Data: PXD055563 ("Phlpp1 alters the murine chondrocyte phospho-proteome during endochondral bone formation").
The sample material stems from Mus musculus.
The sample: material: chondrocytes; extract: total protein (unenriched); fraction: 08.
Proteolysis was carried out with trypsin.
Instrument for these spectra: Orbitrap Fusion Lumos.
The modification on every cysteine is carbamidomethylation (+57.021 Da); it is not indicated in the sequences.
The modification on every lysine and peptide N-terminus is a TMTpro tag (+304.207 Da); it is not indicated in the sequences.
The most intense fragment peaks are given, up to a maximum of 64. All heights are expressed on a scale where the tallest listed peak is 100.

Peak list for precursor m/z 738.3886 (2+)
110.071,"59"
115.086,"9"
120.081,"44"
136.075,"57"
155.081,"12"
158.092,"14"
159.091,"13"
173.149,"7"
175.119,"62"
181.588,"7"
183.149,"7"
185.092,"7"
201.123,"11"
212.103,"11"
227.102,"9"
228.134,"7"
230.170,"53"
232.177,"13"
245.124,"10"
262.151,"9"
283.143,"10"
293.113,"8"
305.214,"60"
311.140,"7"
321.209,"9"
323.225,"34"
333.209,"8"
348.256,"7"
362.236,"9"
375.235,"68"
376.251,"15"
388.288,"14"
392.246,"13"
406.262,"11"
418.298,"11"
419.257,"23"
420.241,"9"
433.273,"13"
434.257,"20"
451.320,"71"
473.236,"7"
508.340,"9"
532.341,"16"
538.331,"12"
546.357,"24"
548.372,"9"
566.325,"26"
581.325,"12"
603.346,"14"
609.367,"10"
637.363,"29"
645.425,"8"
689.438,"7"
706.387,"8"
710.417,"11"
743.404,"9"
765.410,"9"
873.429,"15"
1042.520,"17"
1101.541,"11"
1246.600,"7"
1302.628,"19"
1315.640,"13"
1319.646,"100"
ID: EFYELDLSR
Confidence: 0.99
Explained intensity: 34%
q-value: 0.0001
Source protein: MAD2L1-binding protein (Mad2l1bp, Q9DCX1)
Location: 165-173
Measured neutral mass: 1474.763 Da
Order not fixed by the main ion series: Y3-E4, L5-D6
Annotated peaks:
- y3, 375.24
- y1, 175.12
- cleaved tag, 305.21
- Imm-Y, 136.08
- Imm-F, 120.08
- b1, 434.26
- y8, 1042.52
- b4, 873.43
- y5, 603.35
- y1-NH3, 158.09
- b2, 581.33
- a1, 406.26
- b6, 1101.54
- y2-NH3, 245.12
- y2, 262.15
- y4-NH3, 473.24